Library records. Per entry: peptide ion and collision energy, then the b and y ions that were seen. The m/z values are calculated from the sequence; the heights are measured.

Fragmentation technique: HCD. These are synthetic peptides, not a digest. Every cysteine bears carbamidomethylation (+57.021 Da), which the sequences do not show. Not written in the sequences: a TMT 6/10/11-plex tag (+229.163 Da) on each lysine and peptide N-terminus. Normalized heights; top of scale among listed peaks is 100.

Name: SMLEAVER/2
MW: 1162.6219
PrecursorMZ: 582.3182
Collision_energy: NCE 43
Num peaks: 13
175.119 100 y1
304.162 8 y2
317.202 25 b1
403.230 5 y3
448.243 34 b2
474.267 30 y4
561.327 32 b3
603.310 5 y5
690.369 68 b4
716.394 6 y6
761.406 42 b5
847.434 6 y7
860.475 6 b6

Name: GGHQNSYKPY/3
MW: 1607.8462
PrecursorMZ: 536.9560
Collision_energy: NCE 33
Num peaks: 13
241.140 9 b3 2+
279.134 100 y2
305.169 64 b4 2+
344.213 11 b2
362.190 64 b5 2+
405.706 34 b6 2+
481.272 95 b3
609.331 10 b4
636.392 33 y3
665.867 74 b8 2+
799.455 15 y4
886.487 21 y5
1000.530 17 y6

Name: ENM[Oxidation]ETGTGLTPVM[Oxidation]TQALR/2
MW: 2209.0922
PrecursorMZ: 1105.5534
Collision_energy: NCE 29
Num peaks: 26
175.119 74 y1
288.203 13 y2
359.213 60 b1
473.256 45 b2
487.299 30 y4
573.321 17 y10 2+
588.346 27 y5
620.291 17 b3
735.382 8 y6
749.334 39 b4
850.381 21 b5
907.403 13 b6
926.451 5 y17 2+
931.503 78 y8
1008.451 23 b7
1032.551 100 y9
1145.635 9 y10
1178.556 50 b9
1202.656 45 y11
1279.604 98 b10
1303.704 17 y12
1360.725 46 y13
1461.773 41 y14
1475.725 18 b12
1590.816 11 y15
1851.867 13 b15

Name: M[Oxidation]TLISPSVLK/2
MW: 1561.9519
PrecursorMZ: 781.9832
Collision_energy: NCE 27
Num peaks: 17
376.276 61 y1
377.206 39 b1
430.276 2 y6 2+
478.253 20 b2
489.360 31 y2
588.428 8 y3
591.337 40 b3
675.460 6 y4
704.421 63 b4
772.513 100 y5
791.453 45 b5
859.545 89 y6
972.629 35 y7
975.538 3 b7
1074.607 9 b8
1085.713 18 y8
1186.761 19 y9

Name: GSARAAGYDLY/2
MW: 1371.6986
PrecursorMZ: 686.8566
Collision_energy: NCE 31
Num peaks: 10
182.081 5 y1
287.192 1 b1
295.165 2 y2
374.224 1 b2
482.264 3 b8 2+
539.778 100 b9 2+
596.320 13 b10 2+
601.362 1 b4
963.521 1 b8
1078.548 7 b9

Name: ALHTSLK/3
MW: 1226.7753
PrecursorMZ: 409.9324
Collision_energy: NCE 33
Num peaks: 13
245.184 2 y2 2+
276.179 53 b3 2+
301.207 24 b1
326.703 23 b4 2+
370.219 6 b5 2+
376.276 65 y1
407.753 2 y5 2+
414.291 100 b2
426.761 3 b6 2+
489.360 43 y2
551.350 20 b3
576.392 48 y3
677.440 18 y4

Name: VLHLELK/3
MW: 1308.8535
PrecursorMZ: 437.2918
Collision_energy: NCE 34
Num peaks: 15
290.194 100 b3 2+
329.239 17 b1
346.736 17 b4 2+
366.247 1 y4 2+
376.276 41 y1
411.258 32 b5 2+
434.776 4 y5 2+
442.323 76 b2
467.800 3 b6 2+
489.360 53 y2
579.382 41 b3
618.402 40 y3
692.466 1 b4
731.486 11 y4
821.508 1 b5

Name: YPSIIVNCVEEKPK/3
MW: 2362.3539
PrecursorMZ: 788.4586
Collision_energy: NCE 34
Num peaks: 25
376.276 26 y1
393.234 100 b1
415.797 23 y3 2+
473.328 88 y2
480.318 18 y4 2+
544.839 9 y5 2+
577.318 9 b3
594.374 12 y6 2+
674.389 16 y7 2+
690.402 25 b4
731.410 37 y8 2+
780.945 26 y9 2+
803.486 35 b5
830.586 11 y3
837.487 14 y10 2+
894.029 5 y11 2+
902.555 12 b6
946.024 23 b12 2+
959.629 5 y4
986.071 89 y13 2+
1016.598 7 b7
1088.672 14 y5
1187.740 4 y6
1404.740 4 b10
1461.814 5 y8

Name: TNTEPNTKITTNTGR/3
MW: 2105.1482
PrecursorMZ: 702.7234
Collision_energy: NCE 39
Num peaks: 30
175.119 30 y1
232.140 7 y2
331.218 22 b1
333.188 6 y3
445.261 15 b2
447.231 6 y4
546.308 17 b3
548.279 9 y5
560.338 7 y8 2+
610.862 13 y9 2+
649.326 23 y6
667.883 2 y10 2+
672.880 37 b8 2+
675.351 64 b4
716.409 100 y11 2+
729.422 21 b9 2+
762.410 14 y7
772.404 3 b5
779.946 11 b10 2+
780.931 7 y12 2+
830.470 6 b11 2+
831.455 8 y13 2+
886.447 4 b6
887.491 11 b12 2+
888.476 17 y14 2+
938.015 2 b13 2+
966.526 22 b14 2+
987.494 2 b7
1119.668 2 y8
1431.812 5 y11